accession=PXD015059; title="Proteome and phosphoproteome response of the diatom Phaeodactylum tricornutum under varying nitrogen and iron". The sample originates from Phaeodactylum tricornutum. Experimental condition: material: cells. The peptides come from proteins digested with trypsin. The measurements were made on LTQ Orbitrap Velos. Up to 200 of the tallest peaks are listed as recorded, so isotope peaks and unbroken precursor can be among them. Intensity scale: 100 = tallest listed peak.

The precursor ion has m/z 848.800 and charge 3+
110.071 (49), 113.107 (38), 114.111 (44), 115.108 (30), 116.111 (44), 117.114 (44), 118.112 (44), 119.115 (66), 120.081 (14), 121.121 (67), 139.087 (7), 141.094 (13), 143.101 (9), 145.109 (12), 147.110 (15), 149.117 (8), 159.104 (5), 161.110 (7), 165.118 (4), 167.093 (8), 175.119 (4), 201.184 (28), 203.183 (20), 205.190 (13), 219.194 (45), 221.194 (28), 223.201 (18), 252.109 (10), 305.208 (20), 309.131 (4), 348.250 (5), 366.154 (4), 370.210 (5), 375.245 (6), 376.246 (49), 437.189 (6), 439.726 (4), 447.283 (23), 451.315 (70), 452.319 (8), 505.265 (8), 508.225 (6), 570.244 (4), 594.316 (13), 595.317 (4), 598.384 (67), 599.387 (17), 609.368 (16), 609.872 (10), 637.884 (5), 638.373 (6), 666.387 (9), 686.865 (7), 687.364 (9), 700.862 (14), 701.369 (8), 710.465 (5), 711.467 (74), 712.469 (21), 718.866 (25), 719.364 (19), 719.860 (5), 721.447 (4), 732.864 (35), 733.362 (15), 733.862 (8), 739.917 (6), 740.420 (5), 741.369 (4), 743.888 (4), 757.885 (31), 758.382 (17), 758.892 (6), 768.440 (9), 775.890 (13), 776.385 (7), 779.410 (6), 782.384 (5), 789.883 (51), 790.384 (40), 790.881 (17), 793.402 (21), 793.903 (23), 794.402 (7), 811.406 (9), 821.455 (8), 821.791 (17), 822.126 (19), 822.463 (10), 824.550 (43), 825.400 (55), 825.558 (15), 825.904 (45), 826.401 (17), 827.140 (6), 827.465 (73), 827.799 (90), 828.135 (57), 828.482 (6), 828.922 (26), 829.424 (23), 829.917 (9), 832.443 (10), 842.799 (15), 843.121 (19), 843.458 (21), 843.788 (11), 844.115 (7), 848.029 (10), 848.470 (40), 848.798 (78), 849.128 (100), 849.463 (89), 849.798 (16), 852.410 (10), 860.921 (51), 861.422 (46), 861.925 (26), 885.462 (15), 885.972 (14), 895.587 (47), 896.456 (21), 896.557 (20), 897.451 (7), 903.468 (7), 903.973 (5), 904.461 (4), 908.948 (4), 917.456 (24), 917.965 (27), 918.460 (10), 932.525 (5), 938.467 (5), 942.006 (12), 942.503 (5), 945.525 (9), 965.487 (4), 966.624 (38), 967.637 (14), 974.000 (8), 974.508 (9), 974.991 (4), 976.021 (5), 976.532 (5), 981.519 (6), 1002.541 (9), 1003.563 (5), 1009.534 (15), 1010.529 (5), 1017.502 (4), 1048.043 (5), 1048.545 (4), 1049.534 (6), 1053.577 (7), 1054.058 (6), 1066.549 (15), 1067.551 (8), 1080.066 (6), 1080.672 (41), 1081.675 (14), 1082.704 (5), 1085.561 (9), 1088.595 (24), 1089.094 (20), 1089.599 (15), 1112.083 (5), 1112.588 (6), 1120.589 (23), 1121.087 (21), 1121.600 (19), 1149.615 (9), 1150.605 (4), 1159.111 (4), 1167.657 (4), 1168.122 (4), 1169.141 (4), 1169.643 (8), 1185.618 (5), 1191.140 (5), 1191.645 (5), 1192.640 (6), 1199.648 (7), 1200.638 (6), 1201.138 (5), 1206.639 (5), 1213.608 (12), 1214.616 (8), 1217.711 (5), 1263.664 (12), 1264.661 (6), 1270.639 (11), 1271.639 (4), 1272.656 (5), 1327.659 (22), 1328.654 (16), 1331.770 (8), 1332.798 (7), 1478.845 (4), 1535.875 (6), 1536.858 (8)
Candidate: [iTRAQ8plex]-AAM[Oxidation]STNLGFGGHNAAILFK[iTRAQ8plex]
Certainty: 0.99
Matched intensity: 68%
Cleavages seen: 18 of 18
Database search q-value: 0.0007
Protein: Nodulation protein E (KASII, A0A1P8BJW1)
Stretches of unproven order: none
What each peak is: 110.071 (H immonium); 113.107 (reporter); 114.111 (reporter); 115.108 (reporter); 116.111 (reporter); 117.114 (reporter); 118.112 (reporter); 119.115 (reporter); 121.121 (reporter); 252.109 (HN internal); 309.131 (GHN internal); 348.250 (a1); 370.210 (NAAI internal); 376.246 (b1); 447.283 (b2); 451.315 (y1); 452.319 (y1 isotope); 594.316 (b3); 595.317 (b3 isotope); 598.384 (y2); 599.387 (y2 isotope); 609.368 (y8++); 609.872 (y8++ isotope); 637.884 (y9++); 666.387 (y10++); 711.467 (y3); 712.469 (y3 isotope); 732.864 (b12++); 733.362 (b12++ isotope); 733.862 (b12++ 2nd isotope); 739.917 (y11++); 740.420 (y11++ isotope); 768.440 (y12++); 782.384 (b5); 789.883 (b13++); 790.384 (b13++ isotope); 790.881 (b13++ 2nd isotope); 824.550 (y4); 825.400 (b14++); 825.558 (y4 isotope); 825.904 (b14++ isotope); 826.401 (b14++ 2nd isotope); 827.465 (p-CH4SO+++); 827.799 (p-CH4SO+++ isotope); 828.135 (p-CH4SO+++ 2nd isotope); 832.443 (b6-CH4SO); 842.799 (p-H2O+++); 843.121 (p-NH3+++); 843.458 (p-NH3+++ isotope); 843.788 (p-NH3+++ 2nd isotope); 844.115 (p-NH3+++ 3rd isotope); 848.798 (p+++); 849.128 (p+++ isotope); 849.463 (p+++ 2nd isotope); 849.798 (p+++ 3rd isotope); 852.410 (b15-NH3++); 860.921 (b15++); 861.422 (b15++ isotope); 861.925 (b15++ 2nd isotope); 895.587 (y5); 896.456 (b6); 908.948 (b16-NH3++); 917.456 (b16++); 917.965 (b16++ isotope); 918.460 (b16++ 2nd isotope); 932.525 (y15++); 945.525 (b7-CH4SO); 965.487 (b17-NH3++); 966.624 (y6); 974.000 (b17++); 974.508 (b17++ isotope); 976.021 (y16++); 1002.541 (b8-CH4SO); 1009.534 (b7); 1010.529 (b7 isotope); 1049.534 (b8-NH3); 1066.549 (b8); 1067.551 (b8 isotope); 1080.672 (y7); 1081.675 (y7 isotope); 1149.615 (b9-CH4SO); 1185.618 (a9); 1206.639 (b10-CH4SO); 1213.608 (b9); 1214.616 (b9 isotope); 1217.711 (y8); 1263.664 (b11-CH4SO); 1264.661 (b11-CH4SO isotope); 1270.639 (b10); 1271.639 (b10 isotope); 1327.659 (b11); 1328.654 (b11 isotope); 1331.770 (y10); 1478.845 (y11); 1535.875 (y12)